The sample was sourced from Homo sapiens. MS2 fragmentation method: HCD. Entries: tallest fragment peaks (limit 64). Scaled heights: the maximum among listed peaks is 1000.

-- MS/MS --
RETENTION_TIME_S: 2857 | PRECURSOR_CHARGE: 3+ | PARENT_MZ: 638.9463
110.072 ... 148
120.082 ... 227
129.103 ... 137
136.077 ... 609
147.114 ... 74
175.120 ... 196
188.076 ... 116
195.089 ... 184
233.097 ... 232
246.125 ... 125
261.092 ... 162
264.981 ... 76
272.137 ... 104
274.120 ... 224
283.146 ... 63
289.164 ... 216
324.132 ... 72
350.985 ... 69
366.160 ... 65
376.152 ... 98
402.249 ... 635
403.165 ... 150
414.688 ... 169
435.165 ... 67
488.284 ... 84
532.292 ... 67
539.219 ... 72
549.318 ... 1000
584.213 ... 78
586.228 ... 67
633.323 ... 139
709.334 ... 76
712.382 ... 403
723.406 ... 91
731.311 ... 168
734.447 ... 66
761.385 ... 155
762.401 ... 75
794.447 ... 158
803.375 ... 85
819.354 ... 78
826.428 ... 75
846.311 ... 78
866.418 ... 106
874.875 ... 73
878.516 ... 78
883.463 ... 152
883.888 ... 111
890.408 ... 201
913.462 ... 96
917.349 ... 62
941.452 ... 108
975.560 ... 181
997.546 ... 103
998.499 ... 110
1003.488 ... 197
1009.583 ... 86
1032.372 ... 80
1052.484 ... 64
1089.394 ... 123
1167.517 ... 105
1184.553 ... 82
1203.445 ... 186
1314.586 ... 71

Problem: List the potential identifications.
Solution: MEEGHFDADGNYFLNR
Match probability: 0.99
Also possible: none close

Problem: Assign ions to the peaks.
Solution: 175.120 y1, 289.164 y2, 402.249 y3, 549.318 y4, 712.382 y5, 826.428 y6, 1184.553 y10, 261.092 b2, 584.213 b5, 846.311 b7, 917.349 b8, 1032.372 b9, 1089.394 b10, 1203.445 b11, 272.137 y2-17, 532.292 y4-17, 866.418 y7-17, 1052.484 y9-17, 1167.517 y10-17, 1314.586 y11-17, 819.354 y14-17^2, 883.888 y15-17^2, 233.097 a2, 195.089 internal GH, 324.132 internal EGH, 110.072 Imm-H, 120.082 Imm-F, 136.077 Imm-Y

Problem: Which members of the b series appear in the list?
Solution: b2, b5, b7, b8, b9, b10 and b11.